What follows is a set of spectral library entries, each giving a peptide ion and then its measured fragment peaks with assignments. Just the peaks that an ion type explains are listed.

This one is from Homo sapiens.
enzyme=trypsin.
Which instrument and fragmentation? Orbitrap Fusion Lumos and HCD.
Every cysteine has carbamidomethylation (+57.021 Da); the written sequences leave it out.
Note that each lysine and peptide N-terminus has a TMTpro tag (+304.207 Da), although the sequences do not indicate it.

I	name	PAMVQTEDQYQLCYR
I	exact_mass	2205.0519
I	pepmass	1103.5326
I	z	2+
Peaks
175.118=1220 y1
305.214=3015 intact tag
338.182=753 y2
445.308=1412 a2
473.304=4617 b2
481.186=1073 y3-17
498.211=1266 y3
576.350=1313 a3
604.344=5237 b3
611.296=846 y4
703.412=2998 b4
739.353=798 y5
831.471=1966 b5
902.419=937 y6
932.518=1417 b6
1030.475=9999 y7
1095.018=1896 parent-17^2
1145.501=1948 y8
1176.589=2135 b8
1274.542=1357 y9
1304.648=814 b9
1375.591=3093 y10
1485.642=789 y11-18
1486.631=1509 y11-17
1503.652=3046 y11
1595.772=1062 b11
1602.719=3848 y12
1733.756=2359 y13
1804.792=1316 y14
END
Probability: 99%

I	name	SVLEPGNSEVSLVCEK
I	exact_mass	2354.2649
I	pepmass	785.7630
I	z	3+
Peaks
269.124=1128 PGN internal
451.320=2481 y1
485.199=989 PGNSE internal
491.315=1042 b2
580.363=1476 y2
604.399=1742 b3
705.447=527 a4
733.442=9999 b4
740.393=4838 y3
839.462=2141 y4
887.515=586 b6
1001.559=668 b7
1039.578=994 y6
1217.633=584 b9
END
Probability: 99%

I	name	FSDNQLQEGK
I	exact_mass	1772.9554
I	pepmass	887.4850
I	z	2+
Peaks
305.214=3365 intact tag
451.320=3085 y1
452.284=5020 b1
508.342=9999 y2
637.385=5395 y3
654.343=7996 b3
765.444=5276 y4
768.386=2348 b4
868.446=1602 a5
878.483=1381 parent-18^2
878.528=4512 y5
878.973=6628 parent-17^2
896.445=7009 b5
981.534=2335 a6
1006.586=1555 y6
1009.529=7669 b6
1120.628=6551 y7
1137.587=5799 b7
1238.634=1445 a8
1266.630=5627 b8
1322.689=4390 y9
1323.659=1441 b9
END
Probability: 99%